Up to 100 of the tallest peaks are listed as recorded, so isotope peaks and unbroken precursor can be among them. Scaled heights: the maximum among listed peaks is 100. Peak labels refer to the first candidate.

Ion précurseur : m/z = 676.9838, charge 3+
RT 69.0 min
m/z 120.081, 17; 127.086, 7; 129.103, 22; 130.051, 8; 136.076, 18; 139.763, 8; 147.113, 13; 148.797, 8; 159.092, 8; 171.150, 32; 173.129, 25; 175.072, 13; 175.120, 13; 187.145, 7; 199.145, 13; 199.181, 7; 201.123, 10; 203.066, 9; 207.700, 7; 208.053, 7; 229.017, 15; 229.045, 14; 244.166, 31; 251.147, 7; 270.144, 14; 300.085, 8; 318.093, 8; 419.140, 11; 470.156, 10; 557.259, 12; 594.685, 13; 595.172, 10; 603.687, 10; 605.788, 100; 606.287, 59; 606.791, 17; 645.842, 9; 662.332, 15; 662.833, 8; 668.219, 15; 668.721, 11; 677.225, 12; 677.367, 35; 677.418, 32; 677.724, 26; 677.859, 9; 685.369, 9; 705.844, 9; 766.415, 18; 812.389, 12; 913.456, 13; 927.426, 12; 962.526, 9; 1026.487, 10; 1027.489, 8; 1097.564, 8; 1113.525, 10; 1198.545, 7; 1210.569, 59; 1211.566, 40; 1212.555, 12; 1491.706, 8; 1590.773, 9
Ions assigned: y1+ +R = 175.12, y6+ = 812.39, y7+ +D = 927.43, y8+ +V = 1026.49, y9+ +S = 1113.53, y9++ = 557.26, y10+ +P = 1210.57, y10++ = 605.79, y11++ +I = 662.33, y12++ +S = 705.84, b2+ +DS = 203.07, b3+ +D = 318.09, b4+ +T = 419.14, b3-H2O+ = 300.09, a2+ = 175.07, internal SI-CO = 173.13, internal SI = 201.12, y10++ 13C = 606.29, y10++ 13C2 = 606.79, y11++ 13C = 662.83, y8+ 13C = 1027.49, y10+ 13C = 1211.57
Candidates:
* DSDTSISIPSVDHEELER: very strong, 99%
Modifications: none
Molecular formula: C83H133N23O36
Theoretical neutral mass: 2027.9284 Da
Explained intensity: 46%
Cleavages seen: 11 of 17
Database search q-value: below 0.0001
Taxon: Homo sapiens
Measured neutral mass: 2027.930 Da
Stretches of unproven order: D1-S2, S5-I6, H13-E17

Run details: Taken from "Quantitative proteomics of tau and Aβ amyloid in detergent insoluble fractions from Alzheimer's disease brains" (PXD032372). The biological source of the sample is Homo sapiens. Experimental condition: material: frontal cortex; clinical group: Alzheimer's disease. For digestion, trypsin was used. Run on Orbitrap Eclipse, fragmented with HCD.